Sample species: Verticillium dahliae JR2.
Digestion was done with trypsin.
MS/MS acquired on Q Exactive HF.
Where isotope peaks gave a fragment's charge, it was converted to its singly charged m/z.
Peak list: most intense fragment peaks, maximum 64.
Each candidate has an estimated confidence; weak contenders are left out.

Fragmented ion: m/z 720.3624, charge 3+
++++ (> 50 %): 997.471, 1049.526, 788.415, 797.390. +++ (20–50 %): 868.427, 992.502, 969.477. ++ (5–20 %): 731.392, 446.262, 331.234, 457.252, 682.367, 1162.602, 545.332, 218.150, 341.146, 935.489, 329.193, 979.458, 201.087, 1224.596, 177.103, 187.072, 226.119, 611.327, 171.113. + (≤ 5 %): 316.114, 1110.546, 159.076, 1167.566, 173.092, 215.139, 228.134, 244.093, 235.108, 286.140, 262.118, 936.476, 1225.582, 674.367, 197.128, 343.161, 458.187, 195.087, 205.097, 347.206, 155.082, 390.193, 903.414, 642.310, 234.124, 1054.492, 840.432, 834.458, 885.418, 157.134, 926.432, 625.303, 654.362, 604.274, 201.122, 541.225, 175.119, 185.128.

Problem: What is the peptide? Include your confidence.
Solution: ATRQPGADAEIGGFGGEVDLAK
Match probability: 0.99

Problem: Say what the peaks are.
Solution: 155.082 b2-18, 157.134 int. LA-28, 159.076 int. AD-28, 171.113 int. IG, 173.092 b2, 177.103 int. GF-28, 185.128 int. LA, 187.072 int. AD, 201.087 int. AE, 201.122 y2-17, 205.097 int. GF, 218.150 y2, 226.119 int. QP, 228.134 int. IGG, 244.093 int. GAD, 262.118 int. GGF, 286.140 int. GEV, 316.114 int. DAE, 329.193 b3, 331.234 y3, 341.146 int. PGAD, 343.161 int. GGEV, 390.193 b8-18^2+, 446.262 y4, 457.252 b4, 541.225 int. PGADAE, 545.332 y5, 611.327 b6, 674.367 y6, 682.367 b7, 731.392 y7, 788.415 y8, 797.390 b8, 840.432 a9, 868.427 b9, 935.489 y9, 969.477 a10, 979.458 b10-18, 992.502 y10, 997.471 b10, 1049.526 y11, 1110.546 b11, 1162.602 y12, 1167.566 b12, 1224.596 b13

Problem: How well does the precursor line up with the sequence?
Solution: The theoretical value, m/z 720.3624, yields a relative error of 0.0 ppm.

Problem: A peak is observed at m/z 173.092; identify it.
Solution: The peak at m/z 173.092 is the ion b2, which here means the first 2 residues (AT), charge 1+.

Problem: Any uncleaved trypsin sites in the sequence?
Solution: Yes: after R3 (1 in all).